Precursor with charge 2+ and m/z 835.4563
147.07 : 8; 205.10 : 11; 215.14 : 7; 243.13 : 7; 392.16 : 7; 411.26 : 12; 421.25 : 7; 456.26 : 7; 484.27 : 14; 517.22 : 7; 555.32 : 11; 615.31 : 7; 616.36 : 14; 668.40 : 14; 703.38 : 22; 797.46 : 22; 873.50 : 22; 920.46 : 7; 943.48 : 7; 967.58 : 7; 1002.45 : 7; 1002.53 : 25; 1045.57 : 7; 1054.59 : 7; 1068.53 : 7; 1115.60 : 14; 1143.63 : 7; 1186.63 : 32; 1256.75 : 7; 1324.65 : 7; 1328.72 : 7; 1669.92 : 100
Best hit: ELVAAAIEGLSGIDGVR, probability 99%
Modifications: none | Elemental formula: C72H124N20O25 | Mass error: -4.0 ppm | Explained intensity: 63% | Bonds covered: 8 of 16 | Neutral mass: 1668.898 Da | Order not shown by the fragments: E1-L2, G9-L10, G12-R17
Interpreted peaks: 215.14 = a(2) | 243.13 = b(2) | 484.27 = b(5) | 555.32 = b(6) | 668.40 = b(7) | 703.38 = y(7) | 873.50 = y(9) | 1002.53 = y(10) | 1054.59 = b(11) | 1115.60 = y(11) | 1186.63 = y(12) | 1328.72 = y(14) | 1669.92 = precursor

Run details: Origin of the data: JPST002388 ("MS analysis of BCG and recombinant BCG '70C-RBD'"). Sauton medium cultures; culture filtrate and cell lysate separated by SDS-PAGE; 40 and 60 kDa bands excised, reduced, alkylated, in-gel trypsin digestion; nanoLC on TripleTOF 5600+ in data-dependent mode. Recorded for this sample: organism: Mycobacterium bovis BCG; medium: Sauton medium; extract: SDS-PAGE gel band, in-gel trypsin digest. Digestion: trypsin. The instrument in this experiment was TripleTOF 5600.